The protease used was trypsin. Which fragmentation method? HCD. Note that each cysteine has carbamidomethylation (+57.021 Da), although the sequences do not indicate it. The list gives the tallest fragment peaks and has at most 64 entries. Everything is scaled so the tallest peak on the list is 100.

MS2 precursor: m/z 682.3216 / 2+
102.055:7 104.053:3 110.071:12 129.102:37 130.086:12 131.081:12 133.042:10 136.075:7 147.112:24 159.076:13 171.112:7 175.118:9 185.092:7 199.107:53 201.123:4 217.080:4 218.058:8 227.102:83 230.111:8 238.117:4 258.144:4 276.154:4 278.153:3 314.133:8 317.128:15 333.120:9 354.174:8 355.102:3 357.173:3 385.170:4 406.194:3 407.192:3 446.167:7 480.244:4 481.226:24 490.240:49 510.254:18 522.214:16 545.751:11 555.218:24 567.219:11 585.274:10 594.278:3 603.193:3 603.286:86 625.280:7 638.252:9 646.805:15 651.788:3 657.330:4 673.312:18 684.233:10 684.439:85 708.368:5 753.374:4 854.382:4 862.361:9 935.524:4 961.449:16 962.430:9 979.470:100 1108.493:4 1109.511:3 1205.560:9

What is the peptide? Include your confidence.
ASPEPEKDFSEK, 99%

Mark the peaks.
102.055: imm. E, 129.102: y1-18, 130.086: y1-17, 131.081: a2, 147.112: y1, 159.076: b2, 185.092: internal SP, 199.107: internal PE-28, 217.080: internal SE, 227.102: internal PE, 238.117: b3-18, 258.144: y2-18, 276.154: y2, 314.133: internal SPE, 357.173: a4, 385.170: b4, 490.240: y8(2+), 510.254: y4, 545.751: y9-18(2+), 594.278: y10-18(2+), 603.286: y10(2+), 625.280: y5, 646.805: y11(2+), 673.312: parent-18(2+), 753.374: y6, 854.382: b8, 979.470: y8, 1205.560: y10

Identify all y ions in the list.
y1, y2, y4, y5, y6, y8, y10 and y11.

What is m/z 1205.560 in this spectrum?
m/z 1205.560 is assigned as y10, that is, the last 10 residues (PEPEKDFSEK), charge 1+.

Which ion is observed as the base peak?
m/z 979.470 = y8; the last 8 residues (PEKDFSEK), charge 1+.

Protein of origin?
MYND-type zinc finger-containing chromatin reader ZMYND8 (ZMYND8, Q9ULU4), residues 667 to 678.